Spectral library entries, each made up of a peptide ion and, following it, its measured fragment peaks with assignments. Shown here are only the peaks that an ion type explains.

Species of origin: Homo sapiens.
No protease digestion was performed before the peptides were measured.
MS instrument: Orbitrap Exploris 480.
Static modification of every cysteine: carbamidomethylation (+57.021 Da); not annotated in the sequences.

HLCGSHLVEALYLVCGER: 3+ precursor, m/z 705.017
102.055 44 immonium E
110.071 191 immonium H
133.043 179 immonium C(cam)
136.076 382 immonium Y
175.119 52 y1
181.097 29 y3²⁺
223.156 76 a2
251.151 117 b2
277.155 30 LY internal
346.651 475 b6²⁺
361.187 60 y3
403.193 510 b7²⁺
452.727 277 b8²⁺
517.248 604 b9²⁺
521.214 180 y4
552.767 999 b10²⁺
555.234 48 b5
609.310 390 b11²⁺
620.282 321 y5
674.279 34 b6-H2O
690.845 171 b12²⁺
692.293 218 b6
699.346 41 parent-NH3³⁺
733.367 391 y6
747.386 71 b13²⁺
796.912 34 b14²⁺
805.383 78 b7
896.431 676 y7
904.451 39 b8
931.954 92 y16²⁺
988.500 49 y17²⁺
1009.517 263 y8
1033.481 40 b9
1080.552 237 y9
1104.528 58 b10
1209.594 323 y10
1217.607 53 b11
1308.664 173 y11
Estimated probability: 99%

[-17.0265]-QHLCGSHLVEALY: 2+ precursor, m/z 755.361
102.055 59 immonium E
110.071 36 immonium H
133.043 37 immonium C(cam)
136.076 140 immonium Y
157.134 48 AL-CO internal
182.081 132 y1
185.130 52 AL internal
201.087 49 EA internal
221.104 31 a2
249.099 163 b2
295.166 155 y2
300.158 46 VEA internal
314.173 25 EAL internal
362.183 93 b3
402.166 96 b7²⁺
458.709 192 b8²⁺
508.244 201 b9²⁺
522.214 51 b4
572.765 876 b10²⁺
599.276 44 b11-H2O²⁺
608.284 999 b11²⁺
664.829 26 b12²⁺
785.321 24 b7-H2O
803.327 135 b7
888.421 42 a8
916.410 170 b8
1015.480 173 b9
1144.519 174 b10
1148.550 35 y10
1215.562 379 b11
1261.621 23 y11
1328.644 67 b12
Estimated probability: 99%

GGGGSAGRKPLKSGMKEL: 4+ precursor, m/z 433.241
102.055 41 immonium E
115.050 656 b2
132.102 81 y1
172.072 59 b3
243.133 116 y2-H2O
390.474 77 y15⁴⁺
390.724 74 y15⁴⁺ M+1
404.729 261 y16⁴⁺
404.980 229 y16⁴⁺ M+1
418.985 392 y17⁴⁺
419.235 294 y17⁴⁺ M+1
428.739 61 parent-H2O⁴⁺
428.986 66 parent-NH3⁴⁺
448.598 37 y12³⁺
472.279 87 y13³⁺
501.290 178 y14³⁺
520.297 506 y15³⁺
539.304 999 y16³⁺
558.313 182 y17³⁺
577.303 41 y5
664.329 80 y6
672.396 36 y12²⁺
707.911 36 y13²⁺
742.910 42 y14-NH3²⁺
743.408 44 y14-NH3²⁺ M+1
Estimated probability: 99%

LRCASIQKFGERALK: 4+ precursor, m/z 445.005
101.071 291 immonium Q
102.056 112 immonium E
120.081 227 immonium F
129.102 999 y1-H2O
130.086 219 y1-NH3
147.113 255 y1
294.650 249 b5²⁺
337.198 230 y6²⁺
410.738 343 y7²⁺
430.225 152 b3
440.499 254 parent-H2O⁴⁺
440.748 766 parent-NH3⁴⁺
440.997 494 parent-NH3⁴⁺ M+1
466.268 117 y8-NH3²⁺
474.785 611 y8²⁺
501.264 171 b4
506.610 113 b13³⁺
529.809 321 y9-H2O²⁺
530.305 824 y9-NH3²⁺
538.813 437 y9²⁺
544.301 194 b14³⁺
560.302 112 a5
570.281 247 b5-H2O
588.293 992 b5
595.357 139 y10²⁺
673.390 416 y6
701.380 437 b6
802.460 110 y7-H2O
820.464 475 y7
829.445 149 b7
Estimated probability: 99%

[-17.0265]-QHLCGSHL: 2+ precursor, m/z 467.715
110.071 366 immonium H
132.102 24 y1
197.105 14 SH-CO internal
221.104 318 a2
225.099 23 SH internal
249.099 999 b2
251.150 20 y2-H2O
264.110 14 GSH-H2O internal
269.161 155 y2
274.121 14 LC internal
282.120 33 GSH internal
334.188 48 a3
356.193 39 y3
362.183 276 b3
393.162 49 b7-H2O²⁺
395.204 17 y4-H2O
402.166 166 b7²⁺
412.197 43 y7²⁺
413.215 188 y4
442.150 51 CGSH internal
458.708 97 parent-H2O²⁺
494.218 54 a4
522.214 102 b4
555.235 78 y5-H2O
573.246 450 y5
579.231 32 b5
638.273 27 a6
648.255 102 b6-H2O
666.267 66 b6
668.323 22 y6-H2O
686.331 360 y6
775.335 21 a7
785.316 27 b7-H2O
803.326 28 b7
Estimated probability: 99%